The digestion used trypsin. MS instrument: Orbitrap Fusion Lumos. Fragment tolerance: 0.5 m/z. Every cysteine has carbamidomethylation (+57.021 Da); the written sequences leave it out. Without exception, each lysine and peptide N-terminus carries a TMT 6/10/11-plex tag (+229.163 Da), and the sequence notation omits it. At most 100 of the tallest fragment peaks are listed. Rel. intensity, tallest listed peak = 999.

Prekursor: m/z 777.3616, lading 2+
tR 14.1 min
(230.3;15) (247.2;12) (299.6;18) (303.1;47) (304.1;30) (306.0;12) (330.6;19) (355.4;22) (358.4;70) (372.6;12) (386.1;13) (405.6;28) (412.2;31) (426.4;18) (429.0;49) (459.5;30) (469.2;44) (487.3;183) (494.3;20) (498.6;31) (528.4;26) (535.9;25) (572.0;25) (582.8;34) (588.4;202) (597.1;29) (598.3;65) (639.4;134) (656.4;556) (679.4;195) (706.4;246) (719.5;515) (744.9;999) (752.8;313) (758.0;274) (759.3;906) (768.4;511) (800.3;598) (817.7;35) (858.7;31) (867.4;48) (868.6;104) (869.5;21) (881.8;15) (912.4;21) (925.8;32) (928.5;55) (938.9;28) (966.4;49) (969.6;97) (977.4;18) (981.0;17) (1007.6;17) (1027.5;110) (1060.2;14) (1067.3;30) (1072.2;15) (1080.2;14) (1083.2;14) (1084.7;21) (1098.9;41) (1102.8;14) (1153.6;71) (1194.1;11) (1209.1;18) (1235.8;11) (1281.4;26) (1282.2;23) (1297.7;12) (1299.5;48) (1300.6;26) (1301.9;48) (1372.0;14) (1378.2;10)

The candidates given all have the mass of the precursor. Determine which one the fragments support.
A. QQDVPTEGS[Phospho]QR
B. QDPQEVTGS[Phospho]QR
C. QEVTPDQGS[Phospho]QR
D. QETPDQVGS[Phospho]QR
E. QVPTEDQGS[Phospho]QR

Best fit: D

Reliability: 0.99
Assigned peaks: 303.1 [y2] | 469.2 [b2-H2O] | 487.3 [b2] | 528.4 [y5-H3PO4] | 588.4 [b3] | 656.4 [y6-H3PO4] | 768.4 [precursor-H2O++] | 800.3 [b5] | 868.6 [y8-H3PO4] | 869.5 [y8-H3PO4 13C] | 928.5 [b6] | 966.4 [y8] | 969.6 [y9-H3PO4] | 1027.5 [b7] | 1067.3 [y9] | 1084.7 [b8] | 1153.6 [b9-H3PO4]